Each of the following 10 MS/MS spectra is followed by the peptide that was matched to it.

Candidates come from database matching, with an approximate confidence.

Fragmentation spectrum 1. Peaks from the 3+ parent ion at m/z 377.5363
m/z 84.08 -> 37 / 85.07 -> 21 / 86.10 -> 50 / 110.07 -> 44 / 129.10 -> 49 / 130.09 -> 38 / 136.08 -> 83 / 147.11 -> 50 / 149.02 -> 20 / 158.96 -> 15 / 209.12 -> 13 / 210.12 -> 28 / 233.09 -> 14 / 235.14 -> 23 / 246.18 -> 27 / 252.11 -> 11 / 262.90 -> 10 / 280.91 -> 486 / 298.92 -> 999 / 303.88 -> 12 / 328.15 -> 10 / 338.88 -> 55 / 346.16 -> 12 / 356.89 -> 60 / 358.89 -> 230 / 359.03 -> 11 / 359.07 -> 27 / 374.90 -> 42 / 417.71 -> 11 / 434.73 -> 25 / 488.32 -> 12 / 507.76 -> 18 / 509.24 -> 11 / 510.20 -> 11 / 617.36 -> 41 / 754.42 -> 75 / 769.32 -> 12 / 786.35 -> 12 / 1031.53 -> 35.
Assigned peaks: y1 +K 147.11, y2 +V 246.18, y6 617.36, y7 +H 754.42, y8²⁺ +N 434.73, y9 +Y 1031.53, y1-H2O 129.10, y1-NH3 130.09, y9-NH3²⁺ 507.76, a2 235.14, immonium K-NH3 84.08, immonium L/I 86.10, immonium H 110.07, immonium Y 136.08
Sequence: VYNHSNGIVK (confidence 99%)
Backbone bonds with an ion: 6 of 9; Taxon: Candidatus Nitrosocaldus; Observed mass: 1129.587 Da; Stretches of unproven order: S5-I8

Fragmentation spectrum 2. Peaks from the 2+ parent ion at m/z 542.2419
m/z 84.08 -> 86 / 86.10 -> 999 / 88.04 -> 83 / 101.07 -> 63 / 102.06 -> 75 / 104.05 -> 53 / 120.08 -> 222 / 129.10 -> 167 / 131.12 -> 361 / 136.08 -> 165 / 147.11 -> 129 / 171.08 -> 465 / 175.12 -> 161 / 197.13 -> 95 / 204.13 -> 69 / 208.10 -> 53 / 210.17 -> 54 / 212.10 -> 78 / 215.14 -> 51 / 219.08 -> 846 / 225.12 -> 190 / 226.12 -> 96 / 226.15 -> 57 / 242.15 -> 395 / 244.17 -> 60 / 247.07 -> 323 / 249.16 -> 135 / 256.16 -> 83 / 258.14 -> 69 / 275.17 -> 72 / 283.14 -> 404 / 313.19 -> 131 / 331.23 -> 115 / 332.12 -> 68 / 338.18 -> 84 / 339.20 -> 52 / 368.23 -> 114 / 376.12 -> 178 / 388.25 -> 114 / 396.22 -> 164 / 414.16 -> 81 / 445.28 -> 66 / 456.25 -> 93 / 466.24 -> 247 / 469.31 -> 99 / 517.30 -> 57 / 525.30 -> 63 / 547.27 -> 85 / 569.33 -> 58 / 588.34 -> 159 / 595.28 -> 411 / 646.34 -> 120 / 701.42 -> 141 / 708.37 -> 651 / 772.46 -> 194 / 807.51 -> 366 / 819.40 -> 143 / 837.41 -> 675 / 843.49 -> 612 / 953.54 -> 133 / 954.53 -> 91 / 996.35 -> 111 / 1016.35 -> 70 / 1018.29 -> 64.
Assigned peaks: y1 +R 175.12, y2 +Y 338.18, y3 +Q 466.24, y4 +E 595.28, y5 +L 708.37, y6 +E 837.41, b2 +DM 247.07, b3 +E 376.12, y6-H2O 819.40, a1 88.04, a2 219.08, immonium L/I 86.10, immonium Q 101.07, immonium E 102.06, immonium M 104.05, immonium Y 136.08
Sequence: DMELEQYR (confidence 99%)
Backbone bonds with an ion: 6 of 7; Taxon: Candidatus Nitrosocaldus; Observed mass: 1082.469 Da; Stretches of unproven order: D1-M2

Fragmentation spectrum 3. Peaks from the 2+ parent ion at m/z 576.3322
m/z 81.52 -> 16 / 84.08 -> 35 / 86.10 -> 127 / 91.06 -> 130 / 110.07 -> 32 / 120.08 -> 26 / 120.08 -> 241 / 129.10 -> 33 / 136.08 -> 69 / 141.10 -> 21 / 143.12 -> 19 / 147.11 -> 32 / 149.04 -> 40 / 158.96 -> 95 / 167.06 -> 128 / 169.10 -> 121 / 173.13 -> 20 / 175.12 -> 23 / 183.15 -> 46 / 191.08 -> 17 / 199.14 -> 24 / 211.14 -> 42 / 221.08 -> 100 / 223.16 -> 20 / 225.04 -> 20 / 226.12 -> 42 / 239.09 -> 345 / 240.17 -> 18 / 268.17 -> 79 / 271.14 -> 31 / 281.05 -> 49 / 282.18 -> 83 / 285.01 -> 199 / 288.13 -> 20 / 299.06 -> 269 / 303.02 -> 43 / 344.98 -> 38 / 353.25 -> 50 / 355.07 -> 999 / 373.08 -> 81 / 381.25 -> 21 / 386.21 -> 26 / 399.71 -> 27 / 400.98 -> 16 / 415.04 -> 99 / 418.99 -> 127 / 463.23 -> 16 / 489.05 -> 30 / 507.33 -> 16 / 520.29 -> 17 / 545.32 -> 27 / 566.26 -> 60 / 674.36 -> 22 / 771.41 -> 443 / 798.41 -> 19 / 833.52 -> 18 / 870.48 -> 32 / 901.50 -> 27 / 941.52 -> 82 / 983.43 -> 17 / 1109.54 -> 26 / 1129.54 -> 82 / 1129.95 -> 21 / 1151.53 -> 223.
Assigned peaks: y1 +R 175.12, y4 +AWI 545.32, y5 +E 674.36, y6 +P 771.41, y6²⁺ 386.21, y7 +V 870.48, y8 +A 941.52, b2 +LP 211.14, b3 +A 282.18, b4 +V 381.25, a2 183.15, a4 353.25, immonium L/I 86.10
Sequence: LPAVPEAWIR (confidence 99%)
Backbone bonds with an ion: 6 of 9; Taxon: Candidatus Nitrosocaldus; Observed mass: 1150.650 Da; Stretches of unproven order: L1-P2, A7-I9

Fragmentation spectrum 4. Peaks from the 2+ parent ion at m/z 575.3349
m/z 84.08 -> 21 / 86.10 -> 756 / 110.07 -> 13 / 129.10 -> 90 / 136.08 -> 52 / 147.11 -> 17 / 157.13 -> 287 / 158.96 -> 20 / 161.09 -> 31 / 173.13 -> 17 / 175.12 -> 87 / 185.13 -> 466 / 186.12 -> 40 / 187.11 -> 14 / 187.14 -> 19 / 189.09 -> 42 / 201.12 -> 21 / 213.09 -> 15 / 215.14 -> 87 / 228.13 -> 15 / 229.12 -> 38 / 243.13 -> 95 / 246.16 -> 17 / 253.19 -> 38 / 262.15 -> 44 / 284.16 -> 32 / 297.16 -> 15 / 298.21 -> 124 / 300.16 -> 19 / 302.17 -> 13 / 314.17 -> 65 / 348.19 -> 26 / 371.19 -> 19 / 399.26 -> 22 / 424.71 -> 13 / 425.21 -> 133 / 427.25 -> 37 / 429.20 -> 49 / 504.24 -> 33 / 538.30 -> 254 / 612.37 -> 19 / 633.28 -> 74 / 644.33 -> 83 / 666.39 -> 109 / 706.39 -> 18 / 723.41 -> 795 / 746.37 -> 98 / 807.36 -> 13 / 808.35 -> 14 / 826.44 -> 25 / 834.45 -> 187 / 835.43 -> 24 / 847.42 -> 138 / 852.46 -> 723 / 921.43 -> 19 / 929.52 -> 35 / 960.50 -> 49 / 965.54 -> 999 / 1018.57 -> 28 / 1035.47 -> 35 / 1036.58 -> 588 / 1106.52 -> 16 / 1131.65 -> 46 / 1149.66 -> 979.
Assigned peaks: y1 +R 175.12, y2 +S 262.15, y3 +Y 425.21, y4 +L 538.30, y5 +K 666.39, y6 +G 723.41, y7 +E 852.46, y8 +L 965.54, y9 +A 1036.58, b2 +LA 185.13, b3 +L 298.21, b4 +E 427.25, b6 +GK 612.37, y6-NH3 706.39, y7-H2O 834.45, y7-NH3 835.43, y9-H2O 1018.57, a2 157.13, a4 399.26, prec 1149.66, internal GK 186.12, internal LE-CO 215.14, internal LE 243.13, internal LEG 300.16, internal ALE 314.17, internal ALEG 371.19, immonium K-NH3 84.08, immonium L/I 86.10, immonium Y 136.08
Sequence: LALEGKLYSR (confidence 99%)
Backbone bonds with an ion: 9 of 9; Taxon: Candidatus Nitrosocaldus; Observed mass: 1148.655 Da; Stretches of unproven order: none

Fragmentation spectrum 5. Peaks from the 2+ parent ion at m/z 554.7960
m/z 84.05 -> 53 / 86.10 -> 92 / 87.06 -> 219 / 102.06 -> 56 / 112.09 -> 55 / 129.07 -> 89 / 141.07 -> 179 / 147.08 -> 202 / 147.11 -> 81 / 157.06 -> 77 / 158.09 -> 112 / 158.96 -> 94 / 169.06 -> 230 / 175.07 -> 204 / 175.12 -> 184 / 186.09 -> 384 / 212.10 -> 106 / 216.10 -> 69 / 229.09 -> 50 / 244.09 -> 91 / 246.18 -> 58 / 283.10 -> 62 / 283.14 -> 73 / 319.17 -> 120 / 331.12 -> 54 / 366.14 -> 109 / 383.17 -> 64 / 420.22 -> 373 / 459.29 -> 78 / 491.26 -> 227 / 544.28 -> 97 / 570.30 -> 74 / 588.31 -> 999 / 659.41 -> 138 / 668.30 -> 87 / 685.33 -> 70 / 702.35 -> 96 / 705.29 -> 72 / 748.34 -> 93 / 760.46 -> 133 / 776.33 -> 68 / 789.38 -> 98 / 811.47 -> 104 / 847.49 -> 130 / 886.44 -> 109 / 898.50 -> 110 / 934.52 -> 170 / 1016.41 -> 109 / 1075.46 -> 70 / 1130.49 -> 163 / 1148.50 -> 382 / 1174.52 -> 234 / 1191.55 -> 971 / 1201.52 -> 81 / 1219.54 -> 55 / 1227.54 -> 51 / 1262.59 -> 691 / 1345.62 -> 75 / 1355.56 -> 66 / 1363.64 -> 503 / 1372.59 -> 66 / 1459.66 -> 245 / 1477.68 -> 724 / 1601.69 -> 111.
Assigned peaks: y1 +K 147.11, y2 +V 246.18, y4 +NV 459.29, y6 +TV 659.41, y7 +T 760.46, y8 +S 847.49, y9 +S 934.52, b2 +SS 175.07, b2-H2O 157.06, b3-H2O 244.09, b4-H2O 331.12, a2 147.08, immonium N 87.06
Sequence: SSSSTTVNVVK (confidence 90%)
Backbone bonds with an ion: 7 of 10; Taxon: Candidatus Nitrosocaldus; Observed mass: 1107.577 Da; Stretches of unproven order: T6-V7, N8-V9

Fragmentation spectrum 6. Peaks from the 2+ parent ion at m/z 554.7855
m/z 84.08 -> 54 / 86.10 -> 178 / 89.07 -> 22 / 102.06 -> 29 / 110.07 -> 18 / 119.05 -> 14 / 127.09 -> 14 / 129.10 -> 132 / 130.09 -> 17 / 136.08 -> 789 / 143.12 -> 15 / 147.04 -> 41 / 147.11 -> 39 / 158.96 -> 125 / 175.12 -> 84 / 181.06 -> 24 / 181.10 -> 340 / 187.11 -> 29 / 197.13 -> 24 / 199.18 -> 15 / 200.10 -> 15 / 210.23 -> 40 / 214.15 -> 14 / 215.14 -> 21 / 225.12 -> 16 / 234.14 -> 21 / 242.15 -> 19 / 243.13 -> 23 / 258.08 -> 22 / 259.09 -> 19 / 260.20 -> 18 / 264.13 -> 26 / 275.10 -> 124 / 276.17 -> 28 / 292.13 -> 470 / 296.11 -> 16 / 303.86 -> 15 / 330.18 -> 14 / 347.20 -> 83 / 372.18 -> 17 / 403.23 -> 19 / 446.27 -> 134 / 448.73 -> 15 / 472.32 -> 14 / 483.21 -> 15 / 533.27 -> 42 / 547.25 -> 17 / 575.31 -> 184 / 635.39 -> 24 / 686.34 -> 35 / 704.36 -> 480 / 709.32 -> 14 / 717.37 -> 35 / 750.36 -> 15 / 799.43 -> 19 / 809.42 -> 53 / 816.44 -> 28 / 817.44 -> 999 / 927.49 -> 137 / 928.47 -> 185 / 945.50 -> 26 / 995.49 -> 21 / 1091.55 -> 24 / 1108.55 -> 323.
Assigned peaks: y1 +R 175.12, y2 +T 276.17, y3 +A 347.20, y4 +V 446.27, y5 +E 575.31, y6 +E 704.36, y7 +I 817.44, y8 +Q 945.50, b2 +YQ 292.13, y3-NH3 330.18, y6-H2O 686.34, y7-H2O 799.43, y8-H2O 927.49, y8-NH3 928.47, b2-NH3 275.10, a2 264.13, internal QI-CO 214.15, internal IE-CO 215.14, internal IE-H2O 225.12, internal QI 242.15, internal IE 243.13, internal EE 259.09, internal IEE 372.18, immonium L/I 86.10, immonium E 102.06, immonium Y 136.08
Sequence: YQIEEVATR (confidence 99%)
Backbone bonds with an ion: 8 of 8; Taxon: Candidatus Nitrosocaldus; Observed mass: 1107.556 Da; Stretches of unproven order: none

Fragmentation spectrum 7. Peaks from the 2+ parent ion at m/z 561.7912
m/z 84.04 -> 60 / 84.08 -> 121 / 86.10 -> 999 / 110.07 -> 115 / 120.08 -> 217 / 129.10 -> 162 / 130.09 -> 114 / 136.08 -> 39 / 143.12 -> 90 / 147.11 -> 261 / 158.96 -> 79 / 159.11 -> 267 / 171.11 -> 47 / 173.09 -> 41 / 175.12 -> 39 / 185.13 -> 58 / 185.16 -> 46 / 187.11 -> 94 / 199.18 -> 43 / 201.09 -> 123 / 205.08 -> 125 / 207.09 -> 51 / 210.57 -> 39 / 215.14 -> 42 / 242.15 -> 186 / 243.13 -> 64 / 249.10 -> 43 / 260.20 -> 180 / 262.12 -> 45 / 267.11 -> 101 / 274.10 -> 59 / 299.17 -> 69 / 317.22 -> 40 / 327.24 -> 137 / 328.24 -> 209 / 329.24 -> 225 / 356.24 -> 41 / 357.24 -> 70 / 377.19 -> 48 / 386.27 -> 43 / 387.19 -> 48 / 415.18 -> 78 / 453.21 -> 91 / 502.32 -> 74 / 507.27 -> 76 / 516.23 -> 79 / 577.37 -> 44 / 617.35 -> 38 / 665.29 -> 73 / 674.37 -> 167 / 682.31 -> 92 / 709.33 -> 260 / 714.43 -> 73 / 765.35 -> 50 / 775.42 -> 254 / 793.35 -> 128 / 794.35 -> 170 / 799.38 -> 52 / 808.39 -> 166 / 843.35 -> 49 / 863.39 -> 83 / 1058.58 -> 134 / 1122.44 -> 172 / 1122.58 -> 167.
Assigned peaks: y1 +K 147.11, y2 +L 260.20, y5 +FGI 577.37, y6 +H 714.43, b3 +GGF 262.12, b8 863.39, y1-H2O 129.10, y1-NH3 130.09, b8-CH4SO 799.38, prec 1122.58, immonium K-NH3 84.08, immonium L/I 86.10, immonium H 110.07, immonium F 120.08
Sequence: GGFM[Oxidation]HFGILK (confidence 99%)
Backbone bonds with an ion: 5 of 9; Taxon: Candidatus Nitrosocaldus; Observed mass: 1121.568 Da; Stretches of unproven order: G1-F3, F6-I8

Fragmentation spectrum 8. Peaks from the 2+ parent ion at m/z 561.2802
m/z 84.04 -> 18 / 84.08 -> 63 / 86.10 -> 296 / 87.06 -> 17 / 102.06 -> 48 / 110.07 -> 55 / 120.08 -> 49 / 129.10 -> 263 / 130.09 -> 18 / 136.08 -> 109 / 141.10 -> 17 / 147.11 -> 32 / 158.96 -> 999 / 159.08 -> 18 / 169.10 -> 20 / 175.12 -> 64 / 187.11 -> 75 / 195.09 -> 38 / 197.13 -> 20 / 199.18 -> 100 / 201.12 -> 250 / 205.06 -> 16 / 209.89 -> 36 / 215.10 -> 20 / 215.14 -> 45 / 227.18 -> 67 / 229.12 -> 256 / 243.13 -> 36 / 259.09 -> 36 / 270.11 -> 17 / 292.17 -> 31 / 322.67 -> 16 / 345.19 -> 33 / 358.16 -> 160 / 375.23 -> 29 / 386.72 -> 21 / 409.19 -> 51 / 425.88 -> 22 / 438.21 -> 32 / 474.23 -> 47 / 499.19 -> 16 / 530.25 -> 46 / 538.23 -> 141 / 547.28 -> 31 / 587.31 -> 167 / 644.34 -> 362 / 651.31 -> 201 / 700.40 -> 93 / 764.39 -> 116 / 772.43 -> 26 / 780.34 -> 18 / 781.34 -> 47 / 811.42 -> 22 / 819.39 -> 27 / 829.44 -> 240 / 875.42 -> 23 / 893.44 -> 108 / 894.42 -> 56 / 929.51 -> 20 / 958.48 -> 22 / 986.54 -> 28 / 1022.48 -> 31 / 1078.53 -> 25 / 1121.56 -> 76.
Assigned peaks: y1 +R 175.12, y3 +SM[Oxidation] 409.19, y4 +E 538.23, y5 +I 651.31, y6 +I 764.39, y7 +E 893.44, y8 +E 1022.48, b2 +VE 229.12, b3 +E 358.16, y3-CH4SO 345.19, y4-CH4SO 474.23, y5-CH4SO 587.31, y6-CH4SO 700.40, y7-CH4SO 829.44, y7-H2O 875.42, y8-CH4SO 958.48, a2 201.12, prec 1121.56, immonium E-H2O 84.04, immonium L/I 86.10, immonium E 102.06
Sequence: VEEIIESM[Oxidation]R (confidence 99%)
Backbone bonds with an ion: 7 of 8; Taxon: Candidatus Nitrosocaldus; Observed mass: 1120.546 Da; Stretches of unproven order: S7-M8

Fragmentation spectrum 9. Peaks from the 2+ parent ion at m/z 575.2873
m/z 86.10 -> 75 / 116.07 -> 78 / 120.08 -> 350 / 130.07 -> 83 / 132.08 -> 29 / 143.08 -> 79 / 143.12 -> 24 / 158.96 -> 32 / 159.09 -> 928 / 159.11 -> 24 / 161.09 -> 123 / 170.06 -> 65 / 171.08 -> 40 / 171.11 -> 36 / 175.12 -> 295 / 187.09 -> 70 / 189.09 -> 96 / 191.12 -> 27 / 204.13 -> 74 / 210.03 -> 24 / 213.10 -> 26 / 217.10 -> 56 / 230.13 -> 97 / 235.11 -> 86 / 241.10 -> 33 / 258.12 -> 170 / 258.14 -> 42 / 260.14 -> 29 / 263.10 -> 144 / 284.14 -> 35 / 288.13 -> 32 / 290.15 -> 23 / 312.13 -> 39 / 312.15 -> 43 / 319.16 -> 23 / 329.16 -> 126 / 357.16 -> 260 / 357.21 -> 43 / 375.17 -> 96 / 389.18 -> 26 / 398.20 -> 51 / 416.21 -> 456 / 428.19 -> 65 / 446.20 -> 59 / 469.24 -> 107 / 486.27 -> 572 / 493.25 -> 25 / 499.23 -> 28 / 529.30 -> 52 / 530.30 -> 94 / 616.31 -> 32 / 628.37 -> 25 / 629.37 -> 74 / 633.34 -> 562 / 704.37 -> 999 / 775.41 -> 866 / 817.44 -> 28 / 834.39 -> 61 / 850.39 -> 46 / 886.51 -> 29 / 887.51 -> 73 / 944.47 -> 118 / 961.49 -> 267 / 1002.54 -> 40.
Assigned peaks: y1 +R 175.12, y2 +D 290.15, y4 +PV 486.27, y5 +F 633.34, y6 +A 704.37, y7 +A 775.41, y8 +W 961.49, b2 +ST 189.09, b3 +W 375.17, b4 +A 446.20, y4-NH3 469.24, y5-NH3 616.31, y8-NH3 944.47, b2-H2O 171.08, b3-H2O 357.16, b4-H2O 428.19, b5-H2O 499.23, a2 161.09, internal AA 143.08, internal WA-CO 230.13, internal WA 258.12, internal TW-CO 260.14, internal TW 288.13, internal WAA 329.16, immonium F 120.08, immonium W 159.09
Sequence: STWAAFPVDR (confidence 99%)
Backbone bonds with an ion: 7 of 9; Taxon: Candidatus Nitrosocaldus; Observed mass: 1148.560 Da; Stretches of unproven order: S1-T2, P7-V8

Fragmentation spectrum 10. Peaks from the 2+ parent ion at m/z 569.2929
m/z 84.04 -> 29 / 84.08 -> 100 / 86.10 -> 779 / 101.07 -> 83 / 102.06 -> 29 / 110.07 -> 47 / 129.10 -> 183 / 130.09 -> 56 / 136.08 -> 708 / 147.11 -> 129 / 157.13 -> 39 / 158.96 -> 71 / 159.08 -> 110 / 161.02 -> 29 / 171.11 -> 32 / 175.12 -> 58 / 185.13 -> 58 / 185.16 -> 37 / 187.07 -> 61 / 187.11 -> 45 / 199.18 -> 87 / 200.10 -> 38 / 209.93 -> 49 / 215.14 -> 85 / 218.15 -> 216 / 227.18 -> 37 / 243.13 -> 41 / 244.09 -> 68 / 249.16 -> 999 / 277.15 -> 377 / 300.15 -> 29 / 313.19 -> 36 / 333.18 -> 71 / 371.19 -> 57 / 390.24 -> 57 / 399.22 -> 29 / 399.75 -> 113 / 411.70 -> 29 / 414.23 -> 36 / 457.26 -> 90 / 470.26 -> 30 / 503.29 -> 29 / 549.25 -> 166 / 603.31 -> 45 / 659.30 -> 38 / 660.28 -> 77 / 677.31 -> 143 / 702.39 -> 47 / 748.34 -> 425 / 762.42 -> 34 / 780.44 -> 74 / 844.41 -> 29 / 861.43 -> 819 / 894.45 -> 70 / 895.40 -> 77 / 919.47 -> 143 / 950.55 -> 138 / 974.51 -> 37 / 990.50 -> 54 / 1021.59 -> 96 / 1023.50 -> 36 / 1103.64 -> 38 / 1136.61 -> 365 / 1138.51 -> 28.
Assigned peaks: y1 +K 147.11, y2 +A 218.15, y3 +D 333.18, y5 +TD 549.25, y6 +Q 677.31, y7 +A 748.34, y8 +L 861.43, y9 +I 974.51, b2 +YI 277.15, b3 +L 390.24, y1-H2O 129.10, y1-NH3 130.09, y6-H2O 659.30, y6-NH3 660.28, y8-NH3 844.41, a2 249.16, internal LA-CO 157.13, internal DA-CO 159.08, internal LA 185.13, internal DA 187.07, internal IL-CO 199.18, internal AQ 200.10, internal IL 227.18, internal LAQ 313.19, internal LAQT 414.23, immonium Q-NH3 84.04, immonium K-NH3 84.08, immonium L/I 86.10, immonium Q 101.07, immonium Y 136.08
Sequence: YILAQTDDAK (confidence 99%)
Backbone bonds with an ion: 8 of 9; Taxon: Candidatus Nitrosocaldus; Observed mass: 1136.571 Da; Stretches of unproven order: T6-D7

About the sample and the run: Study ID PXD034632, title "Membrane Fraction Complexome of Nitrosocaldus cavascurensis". Sample source (organism): Candidatus Nitrosocaldus cavascurensis. The digest was prepared with trypsin. Note that the instrument was Q Exactive HF. Charge deconvolution was applied to those fragments whose charge was readable.